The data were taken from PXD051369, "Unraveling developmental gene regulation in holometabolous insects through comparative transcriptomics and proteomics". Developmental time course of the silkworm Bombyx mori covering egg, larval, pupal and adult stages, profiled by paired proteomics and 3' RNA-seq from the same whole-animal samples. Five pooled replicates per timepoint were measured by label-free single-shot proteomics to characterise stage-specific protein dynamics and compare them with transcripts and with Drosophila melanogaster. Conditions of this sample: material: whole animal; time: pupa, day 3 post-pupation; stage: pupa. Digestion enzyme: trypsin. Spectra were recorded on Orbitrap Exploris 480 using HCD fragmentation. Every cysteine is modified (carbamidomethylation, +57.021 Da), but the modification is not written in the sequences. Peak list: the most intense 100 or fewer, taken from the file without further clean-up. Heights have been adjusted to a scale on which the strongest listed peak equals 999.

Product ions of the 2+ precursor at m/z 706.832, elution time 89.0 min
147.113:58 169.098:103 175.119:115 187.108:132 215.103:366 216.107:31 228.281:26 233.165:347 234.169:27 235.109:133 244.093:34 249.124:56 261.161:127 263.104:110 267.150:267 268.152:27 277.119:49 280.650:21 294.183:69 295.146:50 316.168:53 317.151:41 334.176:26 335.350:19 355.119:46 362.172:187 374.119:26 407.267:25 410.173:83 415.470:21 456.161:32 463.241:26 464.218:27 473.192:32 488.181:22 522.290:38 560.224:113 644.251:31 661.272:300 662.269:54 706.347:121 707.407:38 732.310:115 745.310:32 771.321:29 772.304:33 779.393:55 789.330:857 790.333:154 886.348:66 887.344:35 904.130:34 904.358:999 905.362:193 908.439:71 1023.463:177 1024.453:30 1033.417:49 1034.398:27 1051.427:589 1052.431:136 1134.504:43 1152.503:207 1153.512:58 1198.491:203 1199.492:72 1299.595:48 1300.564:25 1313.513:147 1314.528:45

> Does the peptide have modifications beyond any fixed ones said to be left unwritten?
No modification to report.

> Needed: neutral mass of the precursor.
1411.649 Da. Working: subtract the proton mass 1.00728 from the m/z, then multiply by 2.

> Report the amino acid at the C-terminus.
Lysine (K)

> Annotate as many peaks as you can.
  147.113 y1 +K
  294.183 y2 +F
  407.267 y3 +L
  522.290 y4 +D
  779.393 y6 +EQ
  908.439 y7 +E
  1023.463 y8 +D
  1152.503 y9 +E
  1299.595 y10 +F
  261.161 b2 +LF
  1134.504 y9-H2O
  745.310 b6-H2O
  233.165 a2
  234.169 a2 isotope
  1153.512 y9 isotope

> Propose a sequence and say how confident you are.
LFEDEEQDLFK - 99%

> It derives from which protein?
Achaete scute target 1 (A0A8R2G8Y0), residues 267 to 277 (not unique: other genes encoding it, 1).

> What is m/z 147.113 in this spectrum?
The identity of the m/z 147.113 peak is y1: the last residue (K), charge 1+.